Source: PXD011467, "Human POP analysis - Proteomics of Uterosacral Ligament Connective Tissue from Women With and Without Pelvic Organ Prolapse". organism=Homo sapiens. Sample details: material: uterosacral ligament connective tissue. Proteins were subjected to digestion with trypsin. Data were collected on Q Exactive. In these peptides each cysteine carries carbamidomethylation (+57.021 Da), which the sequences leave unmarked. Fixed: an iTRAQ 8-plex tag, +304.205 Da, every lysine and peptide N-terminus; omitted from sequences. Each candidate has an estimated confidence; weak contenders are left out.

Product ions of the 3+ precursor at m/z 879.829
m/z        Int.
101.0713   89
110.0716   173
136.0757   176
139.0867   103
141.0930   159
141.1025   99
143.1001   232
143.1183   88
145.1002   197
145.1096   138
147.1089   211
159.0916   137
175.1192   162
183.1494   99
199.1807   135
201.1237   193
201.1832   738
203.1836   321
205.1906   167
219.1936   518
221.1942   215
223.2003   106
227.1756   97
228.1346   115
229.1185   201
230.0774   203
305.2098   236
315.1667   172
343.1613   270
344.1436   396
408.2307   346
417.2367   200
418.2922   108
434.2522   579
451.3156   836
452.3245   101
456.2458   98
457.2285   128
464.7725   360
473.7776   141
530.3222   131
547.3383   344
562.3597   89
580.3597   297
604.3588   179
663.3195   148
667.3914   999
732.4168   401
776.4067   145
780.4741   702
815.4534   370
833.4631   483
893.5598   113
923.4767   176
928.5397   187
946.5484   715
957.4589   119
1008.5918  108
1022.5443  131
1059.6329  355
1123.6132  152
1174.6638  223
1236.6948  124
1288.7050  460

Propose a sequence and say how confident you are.
ELGQTLIDGGILDDIISEK [0.99]

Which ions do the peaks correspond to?
y1: 451.3156
y2: 580.3597
y3: 667.3914
y4: 780.4741
y5: 893.5598
y6: 1008.5918
y7: 1123.6132
y8: 1236.6948
b1: 434.2522
b2: 547.3383
b3: 604.3588
b4: 732.4168
b5: 833.4631
b6: 946.5484
b7: 1059.6329
b8: 1174.6638
b10: 1288.7050
b5-H2O: 815.4534
b6-H2O: 928.5397
int. LI-CO: 199.1807
int. IS: 201.1237
int. LI: 227.1756
int. GGI: 228.1346
int. ID: 229.1185
int. DGG: 230.0774
int. IDGG: 343.1613
int. LDD: 344.1436
int. ILDD: 457.2285
immonium Q: 101.0713
tag ion: 305.2098

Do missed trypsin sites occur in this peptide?
The peptide contains none.